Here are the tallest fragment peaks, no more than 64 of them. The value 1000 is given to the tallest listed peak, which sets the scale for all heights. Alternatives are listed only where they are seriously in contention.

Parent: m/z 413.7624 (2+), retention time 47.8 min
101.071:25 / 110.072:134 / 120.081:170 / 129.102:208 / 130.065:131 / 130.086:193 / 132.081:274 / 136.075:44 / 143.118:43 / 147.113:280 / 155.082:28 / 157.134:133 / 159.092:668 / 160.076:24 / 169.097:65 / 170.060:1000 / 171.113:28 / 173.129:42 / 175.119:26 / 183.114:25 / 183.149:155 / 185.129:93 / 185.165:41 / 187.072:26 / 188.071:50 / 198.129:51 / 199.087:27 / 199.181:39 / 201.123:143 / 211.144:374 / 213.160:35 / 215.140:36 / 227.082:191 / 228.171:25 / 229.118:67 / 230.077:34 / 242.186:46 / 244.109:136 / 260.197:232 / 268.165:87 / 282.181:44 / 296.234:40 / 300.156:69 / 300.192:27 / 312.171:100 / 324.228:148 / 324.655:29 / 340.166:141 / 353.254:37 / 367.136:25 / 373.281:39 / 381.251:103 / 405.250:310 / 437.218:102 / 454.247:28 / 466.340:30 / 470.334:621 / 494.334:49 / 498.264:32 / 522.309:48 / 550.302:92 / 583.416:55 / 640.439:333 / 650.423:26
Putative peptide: WGIPLIK
Match probability: 0.99
Elemental formula: C42H67N9O8; Share of listed intensity explained: 44%; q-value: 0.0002; Protein's organism: Saccharomyces cerevisiae; Neutral mass: 825.510 Da
Peak identities:
y1+	147.113
y2+	260.197
y3+	373.281
y4+	470.334
y5+	583.416
y6+	640.439
b2+	244.109
b4+	454.247
y1-H2O+	129.102
y1-NH3+	130.086
y2-H2O+	242.186
precursor-NH3++	405.250
int(GIP)	268.165
int(IPL)	324.228
int(GIPL)	381.251
imm(W)	159.092

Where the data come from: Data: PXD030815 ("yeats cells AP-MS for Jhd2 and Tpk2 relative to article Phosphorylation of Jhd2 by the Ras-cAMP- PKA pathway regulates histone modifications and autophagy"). Species: Saccharomyces cerevisiae. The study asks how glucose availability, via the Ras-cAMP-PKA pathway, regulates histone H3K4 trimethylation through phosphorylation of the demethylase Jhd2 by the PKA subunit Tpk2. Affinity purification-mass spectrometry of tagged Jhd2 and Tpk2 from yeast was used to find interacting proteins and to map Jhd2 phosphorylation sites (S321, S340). Sample details: material: affinity-purified protein complexes from cell lysate; medium: YPD rich medium; time: grown to OD600 1.0; extract: anti-FLAG or IgG bead affinity purification, on-bead trypsin digest. The digest was prepared with trypsin. Fragmentation: HCD; instrument: Q Exactive HF.